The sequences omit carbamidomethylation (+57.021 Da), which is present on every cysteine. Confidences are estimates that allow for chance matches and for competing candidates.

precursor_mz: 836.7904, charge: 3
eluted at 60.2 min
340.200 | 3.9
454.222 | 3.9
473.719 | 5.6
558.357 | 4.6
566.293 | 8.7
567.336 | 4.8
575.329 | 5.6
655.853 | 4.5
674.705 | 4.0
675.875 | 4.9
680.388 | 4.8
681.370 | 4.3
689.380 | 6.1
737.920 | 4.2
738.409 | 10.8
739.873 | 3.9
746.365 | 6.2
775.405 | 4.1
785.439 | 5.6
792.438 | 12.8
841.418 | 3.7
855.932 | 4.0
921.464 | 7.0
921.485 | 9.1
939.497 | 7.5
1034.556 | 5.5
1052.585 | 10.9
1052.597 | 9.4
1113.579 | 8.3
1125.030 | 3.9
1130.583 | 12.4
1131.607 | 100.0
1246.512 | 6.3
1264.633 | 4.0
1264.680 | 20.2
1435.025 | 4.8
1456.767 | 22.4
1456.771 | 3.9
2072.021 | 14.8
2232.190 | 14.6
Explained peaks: b_5 = 575.329, b_13-H2O^2 = 680.388, b_13^2 = 689.380, b_14^2 = 737.920, y_7-NH3 = 775.405, y_14^2 = 785.439, y_7 = 792.438, y_8 = 921.464, b_9-H2O = 921.485, b_9 = 939.497, y_9 = 1034.556, b_10 = 1052.585, y_10-H2O = 1113.579, y_10 = 1131.607, b_12 = 1264.680, y_13 = 1456.767, b_14-H2O = 1456.771, y_21 = 2232.190
Matches:
1. YIANLGHGILPN[Deamidated]IPLENAEAFIK	85%
2. none of these	15%
Chemical formula: C117H182N28O33 | Theoretical neutral mass: 2507.3424 Da | Precursor mass error: +2.8 ppm | Intensity explained: 65% | Source protein: Uroporphyrinogen decarboxylase (hemE, A0A3M7LEF6) | Position in protein: 312-334 | Taxon: Chryseobacterium nematophagum | Observed mass: 2507.349 Da | Stretches of unproven order: Y1-I2, A3-L5, G6-I9, P11-N12, N17-K23

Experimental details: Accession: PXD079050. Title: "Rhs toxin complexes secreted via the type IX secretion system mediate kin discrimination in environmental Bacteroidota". The sample under study is from Chryseobacterium nematophagum. Protein cleavage by trypsin. These spectra were measured on timsTOF HT.